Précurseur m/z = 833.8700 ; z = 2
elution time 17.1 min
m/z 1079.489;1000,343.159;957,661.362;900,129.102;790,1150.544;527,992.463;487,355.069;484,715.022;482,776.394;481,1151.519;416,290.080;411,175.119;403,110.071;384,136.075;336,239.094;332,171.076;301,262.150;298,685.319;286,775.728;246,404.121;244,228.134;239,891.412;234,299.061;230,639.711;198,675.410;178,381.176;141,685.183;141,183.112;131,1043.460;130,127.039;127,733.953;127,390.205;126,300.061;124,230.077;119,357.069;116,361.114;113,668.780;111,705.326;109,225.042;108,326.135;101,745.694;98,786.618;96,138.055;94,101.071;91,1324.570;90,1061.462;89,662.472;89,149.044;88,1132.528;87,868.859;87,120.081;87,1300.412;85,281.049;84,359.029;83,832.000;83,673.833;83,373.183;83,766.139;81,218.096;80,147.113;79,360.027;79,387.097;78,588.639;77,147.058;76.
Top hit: [Carbamyl]-LNDMASTDDGTLQSR [99%]
Modified residues: carbamylation on the N-terminus; Elemental formula: C64H107N21O29S; Calculated monoisotopic mass: 1665.7264 Da; Intensity explained: 38%; Precursor neutral mass: 1665.725 Da
Peak annotations:
101.071: Imm-Q
129.102: a1
175.119: y1
262.150: y2
361.114: internal-NDM
373.183: y3-NH3
390.205: y3
661.362: y6
776.394: y7
891.412: y8
992.463: y9
1079.489: y10
1132.528: y11-H2O
1150.544: y11

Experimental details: The sample is from Homo sapiens. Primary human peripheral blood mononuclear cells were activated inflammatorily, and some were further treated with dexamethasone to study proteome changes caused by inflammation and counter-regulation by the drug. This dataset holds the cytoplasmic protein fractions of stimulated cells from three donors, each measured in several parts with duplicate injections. Sample conditions: material: peripheral blood mononuclear cells; treatment: inflammatory stimulation; extract: cytoplasmic protein fraction; method: Q Exactive, shotgun LC-MS/MS. The proteins were cleaved with trypsin. For these spectra the fragmentation method was HCD.